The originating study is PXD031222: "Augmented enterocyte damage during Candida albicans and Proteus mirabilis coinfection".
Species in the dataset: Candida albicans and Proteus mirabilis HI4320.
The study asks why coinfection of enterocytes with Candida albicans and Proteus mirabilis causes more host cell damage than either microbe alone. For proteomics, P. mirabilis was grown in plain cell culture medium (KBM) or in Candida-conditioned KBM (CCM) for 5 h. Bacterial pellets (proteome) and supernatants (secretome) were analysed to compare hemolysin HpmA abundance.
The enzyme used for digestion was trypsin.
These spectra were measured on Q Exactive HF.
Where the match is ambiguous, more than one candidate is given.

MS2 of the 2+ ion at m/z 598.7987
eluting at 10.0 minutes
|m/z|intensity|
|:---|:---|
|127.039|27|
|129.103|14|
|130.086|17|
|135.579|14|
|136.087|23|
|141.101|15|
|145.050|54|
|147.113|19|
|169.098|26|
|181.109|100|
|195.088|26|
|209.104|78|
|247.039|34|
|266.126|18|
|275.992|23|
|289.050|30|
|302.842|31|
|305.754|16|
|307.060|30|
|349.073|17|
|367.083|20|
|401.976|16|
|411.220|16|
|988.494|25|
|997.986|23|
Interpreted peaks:
129.103 y1-H2O
130.086 y1-NH3
147.113 y1
181.109 a2
209.104 b2
988.494 y9
Candidates:
- HAPAIEQSESK [60%]
Neutral mass: 1195.583 Da